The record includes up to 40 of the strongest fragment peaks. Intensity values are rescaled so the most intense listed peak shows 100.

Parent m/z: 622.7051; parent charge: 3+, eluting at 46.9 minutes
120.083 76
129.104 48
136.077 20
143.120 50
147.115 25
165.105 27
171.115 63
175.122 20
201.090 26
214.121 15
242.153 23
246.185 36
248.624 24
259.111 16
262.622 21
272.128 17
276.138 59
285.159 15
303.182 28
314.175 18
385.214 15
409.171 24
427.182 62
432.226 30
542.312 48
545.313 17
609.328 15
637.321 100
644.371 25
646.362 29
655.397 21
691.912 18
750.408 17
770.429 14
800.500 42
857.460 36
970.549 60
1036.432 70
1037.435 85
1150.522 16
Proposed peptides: {"VAAELAAAAAVQPIKTDVK": 0.90}
Elemental formula: C83H144N22O26
Precursor mass error: +16.7 ppm
Observed mass: 1865.093 Da
Order not fixed by the main ion series: V1-A2, E4-L5, A6-Q12, P13-D17
Ions assigned: y1-H2O 129.10, a2 143.12, y1 147.12, b2 171.12, b3 242.15, y2 246.19, y14++ 691.91, y7 800.50
Probable second peptide in the scan: FQLSDIPAAQR/2 at m/z 623.34, with y1 175.12, b2 276.14, y2 303.18, y5 542.31, y6 655.40, y7 770.43, y8 857.46, y9 970.55

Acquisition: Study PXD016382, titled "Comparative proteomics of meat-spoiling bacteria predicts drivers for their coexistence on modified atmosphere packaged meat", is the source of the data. Recorded for this sample: material: bacterial cells; medium: meat simulation medium; time: exponential growth phase. The enzyme used for digestion was trypsin. Fragmentation by HCD; spectra measured on Q Exactive HF-X.